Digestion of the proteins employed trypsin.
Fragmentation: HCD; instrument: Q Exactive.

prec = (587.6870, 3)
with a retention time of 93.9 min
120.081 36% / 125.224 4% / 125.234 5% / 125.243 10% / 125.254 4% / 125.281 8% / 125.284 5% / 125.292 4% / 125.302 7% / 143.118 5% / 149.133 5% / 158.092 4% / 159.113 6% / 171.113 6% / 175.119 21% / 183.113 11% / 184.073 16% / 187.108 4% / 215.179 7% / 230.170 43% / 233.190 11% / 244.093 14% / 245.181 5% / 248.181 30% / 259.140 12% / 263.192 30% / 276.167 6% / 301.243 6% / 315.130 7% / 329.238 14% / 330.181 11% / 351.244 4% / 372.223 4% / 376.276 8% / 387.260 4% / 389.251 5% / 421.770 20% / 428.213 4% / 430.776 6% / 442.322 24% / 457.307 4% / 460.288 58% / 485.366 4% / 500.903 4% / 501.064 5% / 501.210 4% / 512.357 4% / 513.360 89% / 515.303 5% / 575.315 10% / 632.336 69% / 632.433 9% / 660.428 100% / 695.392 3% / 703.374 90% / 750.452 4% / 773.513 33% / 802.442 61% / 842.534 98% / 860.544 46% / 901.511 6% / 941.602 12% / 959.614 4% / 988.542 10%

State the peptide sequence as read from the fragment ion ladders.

Since the precursor at m/z 587.6870 has charge 3+, its neutral mass is 1760.039 Da.

The y ladder begins at 19.018 (water plus a proton) and is read from the C-terminus:
y1 175.119: +156.101 = R
y2 276.167: +101.048 = T
y3 389.251: +113.084 = L/I
y4 460.288: +71.037 = A
y5 575.315: +115.027 = D
y6 632.336: +57.021 = G
y7 703.374: +71.038 = A
y8 802.442: +99.068 = V
y9 901.511: +99.069 = V
y10 988.542: +87.031 = S
What remains between the final y ion and the whole peptide (MH+)? 772.50 = a gap, perhaps K(+229.16) + W, after taking off the terminal +229.16

b ions: N-terminus first, starting mass one proton (1.007):
b1 329.238: +328.231 = V with the terminal +229.16
b2 442.322: +113.084 = L/I
b3 513.360: +71.038 = A
b4 660.428: +147.068 = F
b5 773.513: +113.085 = L/I
b6 860.544: +87.031 = S
b7 959.614: +99.070 = V

Spectrum assigned to (+229.16)-VLAFLSVVAGDALTR (calc. 1760.040 Da). These steps cannot tell L from I.

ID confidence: 99%
Matched peaks:
* 120.081 = imm F
* 143.118 = int. VA-CO
* 158.092 = y1-NH3
* 159.113 = int. SV-CO
* 171.113 = int. VA
* 175.119 = y1
* 187.108 = int. SV
* 230.170 = intact tag
* 244.093 = int. AGD
* 259.140 = y2-NH3
* 276.167 = y2
* 301.243 = a1
* 315.130 = int. AGDA
* 329.238 = b1
* 372.223 = y3-NH3
* 389.251 = y3
* 442.322 = b2
* 460.288 = y4
* 485.366 = a3
* 513.360 = b3
* 575.315 = y5
* 632.336 = y6
* 632.433 = a4
* 660.428 = b4
* 703.374 = y7
* 773.513 = b5
* 802.442 = y8
* 842.534 = b6-H2O
* 860.544 = b6
* 901.511 = y9
* 941.602 = b7-H2O
* 959.614 = b7
* 988.542 = y10